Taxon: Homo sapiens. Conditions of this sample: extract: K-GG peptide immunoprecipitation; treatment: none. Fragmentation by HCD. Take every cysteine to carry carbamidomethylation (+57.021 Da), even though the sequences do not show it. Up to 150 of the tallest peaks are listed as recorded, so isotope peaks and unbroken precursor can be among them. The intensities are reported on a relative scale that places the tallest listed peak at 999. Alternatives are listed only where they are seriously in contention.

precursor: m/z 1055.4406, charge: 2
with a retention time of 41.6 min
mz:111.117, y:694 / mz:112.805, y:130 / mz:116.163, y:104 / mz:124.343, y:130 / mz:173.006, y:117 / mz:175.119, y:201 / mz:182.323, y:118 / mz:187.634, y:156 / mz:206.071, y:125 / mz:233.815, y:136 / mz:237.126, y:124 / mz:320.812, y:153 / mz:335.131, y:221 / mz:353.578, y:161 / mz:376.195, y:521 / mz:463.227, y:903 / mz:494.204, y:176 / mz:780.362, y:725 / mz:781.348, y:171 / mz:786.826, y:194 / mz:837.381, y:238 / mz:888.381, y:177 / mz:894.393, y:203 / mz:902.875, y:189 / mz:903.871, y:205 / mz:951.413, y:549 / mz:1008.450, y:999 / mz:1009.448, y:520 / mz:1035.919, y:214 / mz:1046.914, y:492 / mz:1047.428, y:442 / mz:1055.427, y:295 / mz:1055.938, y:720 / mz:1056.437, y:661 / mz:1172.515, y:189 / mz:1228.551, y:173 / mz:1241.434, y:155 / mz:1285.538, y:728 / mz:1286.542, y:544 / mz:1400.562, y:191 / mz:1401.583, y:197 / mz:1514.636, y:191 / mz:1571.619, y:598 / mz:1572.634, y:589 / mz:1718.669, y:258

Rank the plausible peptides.
GYNGFGNDGGYGGGGPGYSGGSR 99%

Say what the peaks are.
1008.450	y12
463.227	y5
1285.538	y15
780.362	y8
1055.938	parent(2+) M+1
1056.437	parent(2+) M+2
1571.619	y18
1572.634	y18 M+1
951.413	y11
1286.542	y15 M+1
376.195	y4
1009.448	y12 M+1
1046.914	parent-NH3(2+)
1055.427	parent(2+)
837.381	y9
335.131	b3
894.393	y10
175.119	y1
1514.636	y17
1400.562	y16
888.381	y20(2+)
1228.551	y14

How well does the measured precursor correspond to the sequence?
+4.4 ppm, based on a calculated m/z of 1055.4359.

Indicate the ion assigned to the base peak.
The peak at m/z 1008.450 is assigned to y12, which represents the last 12 residues (GGGGPGYSGGSR), charge 1+.